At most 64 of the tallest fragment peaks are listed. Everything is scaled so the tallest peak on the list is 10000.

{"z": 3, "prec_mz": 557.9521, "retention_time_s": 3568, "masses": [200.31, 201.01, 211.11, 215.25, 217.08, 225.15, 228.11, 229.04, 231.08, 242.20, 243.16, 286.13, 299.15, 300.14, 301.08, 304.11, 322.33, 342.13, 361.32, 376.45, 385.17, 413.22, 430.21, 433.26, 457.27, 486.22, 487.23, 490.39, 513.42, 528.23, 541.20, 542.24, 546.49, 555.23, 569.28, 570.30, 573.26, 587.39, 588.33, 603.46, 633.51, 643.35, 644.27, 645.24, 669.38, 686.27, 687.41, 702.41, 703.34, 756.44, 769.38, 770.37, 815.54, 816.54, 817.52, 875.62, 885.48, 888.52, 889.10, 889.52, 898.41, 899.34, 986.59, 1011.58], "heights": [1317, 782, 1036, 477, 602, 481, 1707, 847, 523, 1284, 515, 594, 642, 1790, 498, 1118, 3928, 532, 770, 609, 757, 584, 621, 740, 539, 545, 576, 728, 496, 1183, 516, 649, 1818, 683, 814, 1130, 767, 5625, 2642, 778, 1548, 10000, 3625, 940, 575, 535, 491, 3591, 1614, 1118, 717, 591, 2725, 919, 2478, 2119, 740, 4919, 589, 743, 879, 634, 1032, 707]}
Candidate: QVESELTELPLEER
Certainty: high, 99%
Lower-ranked matches: n/a
Formula: C71H118N18O28
Calculated monoisotopic mass: 1670.8363 Da
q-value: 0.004
Precursor neutral mass: 1670.834 Da
Order not shown by the fragments: Q1-V2, E3-E5, E13-R14
Explained peaks:
y5	643.35
y5^2+	322.33
y5 13C	644.27
y4	546.49
b2	228.11
y4-H2O	528.23
y2	304.11
y6	756.44
b2-NH3	211.11
y8	986.59
b8-H2O	898.41
b5	573.26
b7-H2O^2+	385.17
y3	433.26
y7	885.48
b7-H2O	769.38
b8-H2O 13C	899.34
y3^2+	217.08
y2-H2O	286.13
b6-NH3	669.38
b6	686.27

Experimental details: Organism: Arabidopsis thaliana. The sample: genotype: DCS5 overexpression (YFP tag); treatment: immunoprecipitation bait DCS5 (YFP tag). Enzyme used for proteolysis: trypsin. Instrument: Orbitrap Fusion (fragmentation by HCD). Fragment tolerance: 0.5 m/z.